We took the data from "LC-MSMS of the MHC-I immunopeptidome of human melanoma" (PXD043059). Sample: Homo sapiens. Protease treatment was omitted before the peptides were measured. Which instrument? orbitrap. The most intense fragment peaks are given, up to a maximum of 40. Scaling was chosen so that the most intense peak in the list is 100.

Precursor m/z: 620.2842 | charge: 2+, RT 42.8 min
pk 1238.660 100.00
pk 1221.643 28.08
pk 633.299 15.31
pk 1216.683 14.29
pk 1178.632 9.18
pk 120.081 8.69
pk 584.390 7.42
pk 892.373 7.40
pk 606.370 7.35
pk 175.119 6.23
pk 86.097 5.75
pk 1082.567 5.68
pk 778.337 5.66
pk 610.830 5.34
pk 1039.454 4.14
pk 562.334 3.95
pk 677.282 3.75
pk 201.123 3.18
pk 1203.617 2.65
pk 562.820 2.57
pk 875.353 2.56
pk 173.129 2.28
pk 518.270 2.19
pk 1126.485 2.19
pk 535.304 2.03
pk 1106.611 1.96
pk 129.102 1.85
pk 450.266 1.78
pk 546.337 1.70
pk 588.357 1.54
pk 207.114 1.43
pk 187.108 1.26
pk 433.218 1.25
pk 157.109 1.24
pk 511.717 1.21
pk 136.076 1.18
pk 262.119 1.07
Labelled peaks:
86.097 → L/I immonium
120.081 → F immonium
157.109 → y1-18
173.129 → a2
175.119 → y1
201.123 → b2
433.218 → y4
511.717 → y9-17^2
677.282 → y6
778.337 → y7
875.353 → y8-17
892.373 → y8
1039.454 → y9
1126.485 → y10
Top candidate: LSFNTDENSGR (99%)
From protein: E3 ubiquitin-protein ligase TRIM37 (TRIM37, O94972)
Location: 954-964
Protein's organism: Homo sapiens
Neutral mass: 1238.554 Da